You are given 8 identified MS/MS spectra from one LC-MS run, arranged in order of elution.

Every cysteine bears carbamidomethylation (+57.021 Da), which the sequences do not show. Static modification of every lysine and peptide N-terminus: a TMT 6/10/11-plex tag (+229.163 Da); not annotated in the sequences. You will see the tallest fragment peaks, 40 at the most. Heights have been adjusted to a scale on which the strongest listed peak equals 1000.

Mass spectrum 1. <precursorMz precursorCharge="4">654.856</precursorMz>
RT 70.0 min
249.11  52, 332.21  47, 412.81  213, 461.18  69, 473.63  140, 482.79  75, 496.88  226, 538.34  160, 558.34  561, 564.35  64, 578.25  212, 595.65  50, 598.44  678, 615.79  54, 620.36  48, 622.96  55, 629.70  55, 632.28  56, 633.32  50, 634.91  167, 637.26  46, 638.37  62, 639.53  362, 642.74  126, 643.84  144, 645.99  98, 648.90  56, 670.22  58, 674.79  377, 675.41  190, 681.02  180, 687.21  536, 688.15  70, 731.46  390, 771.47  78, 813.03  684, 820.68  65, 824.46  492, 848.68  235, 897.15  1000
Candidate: VNDEHPAYLASDEITTVRK
Confidence: very high
Runners-up: -
Precursor neutral mass: 2615.395 Da
Annotated peaks:
897.15	y_14++
813.03	y_12++
598.44	y_14+++
558.34	b_3
687.21	y_16+++ or b_4
824.46	b_5
731.46	y_11++
674.79	y_10++
639.53	y_9++
848.68	y_13++
496.88	b_7++
412.81	b_5++
578.25	b_8++
634.91	b_9++
538.34	y_7++
771.47	b_12++
461.18	b_6++

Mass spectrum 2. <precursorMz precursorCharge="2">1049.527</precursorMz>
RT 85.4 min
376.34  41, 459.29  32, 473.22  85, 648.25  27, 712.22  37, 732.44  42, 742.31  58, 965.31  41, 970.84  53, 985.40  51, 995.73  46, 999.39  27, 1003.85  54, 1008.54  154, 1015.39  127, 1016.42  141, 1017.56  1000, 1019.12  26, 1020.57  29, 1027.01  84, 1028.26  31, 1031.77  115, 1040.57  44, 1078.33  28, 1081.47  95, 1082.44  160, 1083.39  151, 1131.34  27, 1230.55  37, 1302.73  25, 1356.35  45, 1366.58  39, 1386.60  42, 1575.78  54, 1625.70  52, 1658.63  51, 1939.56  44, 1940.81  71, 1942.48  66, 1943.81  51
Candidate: EEESFNIQNSMSPK
Confidence: high
Runners-up: -
Precursor neutral mass: 2097.039 Da
Annotated peaks:
473.22	y_2
1625.70	b_12
1040.57	parent-H2O++
732.44	y_11-H2O++
965.31	b_6
376.34	y_1
1230.55	y_9-NH3
1020.57	y_7
1078.33	b_7
1302.73	b_9-H2O

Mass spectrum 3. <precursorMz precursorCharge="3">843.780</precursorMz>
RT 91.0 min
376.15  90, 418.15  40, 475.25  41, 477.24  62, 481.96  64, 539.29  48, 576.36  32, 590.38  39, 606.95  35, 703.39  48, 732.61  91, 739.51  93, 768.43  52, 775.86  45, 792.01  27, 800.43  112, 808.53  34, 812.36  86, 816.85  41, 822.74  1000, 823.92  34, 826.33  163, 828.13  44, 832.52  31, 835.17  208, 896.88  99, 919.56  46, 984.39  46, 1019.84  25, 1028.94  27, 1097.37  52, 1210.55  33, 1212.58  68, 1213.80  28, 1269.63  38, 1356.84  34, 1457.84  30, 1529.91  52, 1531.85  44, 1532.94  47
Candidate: M[Oxidation]VAYLQDSALDDERLTSK
Confidence: high
Runners-up: -
Precursor neutral mass: 2528.318 Da
Annotated peaks:
732.61	y_11++
376.15	y_1
481.96	y_6++
539.29	y_7++

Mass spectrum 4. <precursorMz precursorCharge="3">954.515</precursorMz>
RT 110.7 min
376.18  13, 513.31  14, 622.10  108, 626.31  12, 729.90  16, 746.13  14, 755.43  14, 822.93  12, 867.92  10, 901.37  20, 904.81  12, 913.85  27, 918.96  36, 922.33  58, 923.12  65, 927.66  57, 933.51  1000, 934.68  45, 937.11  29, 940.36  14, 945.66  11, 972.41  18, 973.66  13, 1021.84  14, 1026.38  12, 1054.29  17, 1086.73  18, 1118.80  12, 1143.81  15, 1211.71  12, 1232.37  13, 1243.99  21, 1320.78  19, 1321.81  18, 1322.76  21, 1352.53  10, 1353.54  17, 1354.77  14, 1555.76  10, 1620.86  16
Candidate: GLLIESLATM[Oxidation]ETDNRPELQEK
Confidence: high
Runners-up: -
Precursor neutral mass: 2860.523 Da
Annotated peaks:
622.10	y_8++
927.66	a_7
1243.99	b_20++

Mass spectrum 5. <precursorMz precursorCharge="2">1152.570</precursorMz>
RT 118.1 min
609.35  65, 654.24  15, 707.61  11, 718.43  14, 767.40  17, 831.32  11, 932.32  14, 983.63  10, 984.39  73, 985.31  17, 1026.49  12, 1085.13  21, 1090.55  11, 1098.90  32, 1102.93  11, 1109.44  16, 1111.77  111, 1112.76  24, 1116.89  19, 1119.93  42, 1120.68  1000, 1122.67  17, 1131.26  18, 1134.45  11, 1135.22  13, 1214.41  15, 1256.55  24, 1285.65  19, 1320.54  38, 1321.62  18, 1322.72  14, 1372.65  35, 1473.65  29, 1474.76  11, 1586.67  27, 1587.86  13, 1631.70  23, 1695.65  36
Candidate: M[Oxidation]NNILTSATEPYDLSFSR
Confidence: high
Runners-up: -
Precursor neutral mass: 2303.125 Da
Annotated peaks:
984.39	y_8
609.35	y_5
1320.54	b_10
1695.65	b_13
1372.65	y_12
1473.65	y_13
1586.67	y_14
1321.62	b_10 iso1
985.31	y_8 iso1
1587.86	y_14 iso1
1474.76	y_13 iso1

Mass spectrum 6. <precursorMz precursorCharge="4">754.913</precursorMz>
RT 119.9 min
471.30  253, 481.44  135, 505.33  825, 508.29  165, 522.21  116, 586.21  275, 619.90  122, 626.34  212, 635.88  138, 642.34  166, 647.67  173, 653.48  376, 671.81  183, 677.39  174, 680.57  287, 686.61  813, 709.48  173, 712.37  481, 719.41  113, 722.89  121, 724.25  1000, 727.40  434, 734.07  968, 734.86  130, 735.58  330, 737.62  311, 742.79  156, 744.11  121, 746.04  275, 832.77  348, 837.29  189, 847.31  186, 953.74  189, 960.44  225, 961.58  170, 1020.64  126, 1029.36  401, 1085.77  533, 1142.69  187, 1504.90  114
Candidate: YEALRGERPPDLETTVILPESVFR
Confidence: high
Runners-up: -
Precursor neutral mass: 3015.623 Da
Annotated peaks:
724.25	b_17+++
734.07	y_6
686.61	b_16+++
1085.77	b_17++
1029.36	b_16++
653.48	b_15+++
832.77	y_22+++
586.21	b_13+++
960.44	y_8
837.29	b_20+++
847.31	y_7
961.58	y_8 iso1
508.29	y_4
619.90	b_14+++
522.21	b_2

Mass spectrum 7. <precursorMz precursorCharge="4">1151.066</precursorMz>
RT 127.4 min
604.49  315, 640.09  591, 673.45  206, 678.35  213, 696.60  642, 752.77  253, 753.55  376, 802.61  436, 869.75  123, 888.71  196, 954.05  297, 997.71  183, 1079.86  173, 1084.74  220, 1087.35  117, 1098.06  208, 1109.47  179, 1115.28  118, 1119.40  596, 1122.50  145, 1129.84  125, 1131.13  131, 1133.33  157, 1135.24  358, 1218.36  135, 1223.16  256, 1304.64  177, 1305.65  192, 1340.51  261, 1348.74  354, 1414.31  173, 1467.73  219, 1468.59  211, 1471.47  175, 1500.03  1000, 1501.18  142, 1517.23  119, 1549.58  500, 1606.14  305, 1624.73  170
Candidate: CGLLPVSHNALLVGDM[Oxidation]AYYDFNGEM[Oxidation]EQEADRINLQK
Confidence: high
Runners-up: -
Precursor neutral mass: 4600.235 Da
Annotated peaks:
1500.03	y_23++
696.60	b_11++
640.09	b_10++
1549.58	y_24++
802.61	b_13++
1348.74	b_22++
604.49	b_9++
1606.14	y_25++
1223.16	y_18++
673.45	b_4
888.71	b_15++
997.71	b_17++
1304.64	y_19++
1471.47	y_22++
1218.36	b_20++

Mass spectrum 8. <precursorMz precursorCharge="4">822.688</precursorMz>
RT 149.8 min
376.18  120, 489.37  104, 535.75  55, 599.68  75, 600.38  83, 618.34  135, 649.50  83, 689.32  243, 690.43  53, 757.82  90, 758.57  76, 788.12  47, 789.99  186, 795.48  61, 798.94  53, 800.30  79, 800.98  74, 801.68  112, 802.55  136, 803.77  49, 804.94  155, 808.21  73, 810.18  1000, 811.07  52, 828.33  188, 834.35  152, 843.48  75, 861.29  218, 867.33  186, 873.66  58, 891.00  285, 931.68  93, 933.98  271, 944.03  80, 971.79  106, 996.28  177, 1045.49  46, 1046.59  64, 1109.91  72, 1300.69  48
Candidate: VEVHFNDQVEEMSIRLDQTVAELK
Confidence: very high
Runners-up: -
Precursor neutral mass: 3286.723 Da
Annotated peaks:
891.00	b_21+++
933.98	b_22+++
689.32	y_4
867.33	y_13++ or b_20+++
996.28	y_15++
834.35	b_19+++
618.34	y_3
376.18	y_1
801.68	y_12++
971.79	b_23+++
489.37	y_2
931.68	y_14++
757.82	b_17+++ or y_11++
649.50	b_9++
944.03	b_14++
599.68	b_8++
1109.91	y_17++
535.75	b_7++
690.43	y_4 iso1
1045.49	y_16++

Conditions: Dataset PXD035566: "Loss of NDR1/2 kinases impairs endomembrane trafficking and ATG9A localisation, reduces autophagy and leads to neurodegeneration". The sample derives from Mus musculus. Sample details: strain: C57BL/6J background; material: hippocampus; time: postnatal day 20; extract: total proteome (phospho-enrichment flow-through), high-pH reversed-phase fraction; tmt mix: 5 control and 5 Ndr1/2 double knockout hippocampi; fraction: high-pH fraction 4. Cleaved with trypsin. Setup: Orbitrap Eclipse, CID. Fragment m/z values are accurate only to about 0.5.